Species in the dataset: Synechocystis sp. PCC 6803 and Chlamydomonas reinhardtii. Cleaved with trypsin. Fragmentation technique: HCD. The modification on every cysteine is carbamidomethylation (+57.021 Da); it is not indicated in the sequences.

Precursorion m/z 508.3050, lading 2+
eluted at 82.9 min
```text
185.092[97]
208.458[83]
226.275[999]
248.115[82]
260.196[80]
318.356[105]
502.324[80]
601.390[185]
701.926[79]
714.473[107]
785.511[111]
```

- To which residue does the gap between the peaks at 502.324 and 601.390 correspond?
  The residue mass of valine (V) is 99.068, which matches the gap of 99.066.

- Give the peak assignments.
  260.196: y2 | 502.324: y4 | 601.390: y5 | 785.511: y7

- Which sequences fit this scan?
  TELAVEIIK
P(correct): 99%

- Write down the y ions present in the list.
  y2, y4, y5 and y7.

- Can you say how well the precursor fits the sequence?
  Theoretical m/z = 508.3053, thus error = -0.7 ppm.

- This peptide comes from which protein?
  Transposase (slr5029, Q6ZEV1, Synechocystis sp.), residues 167 to 175.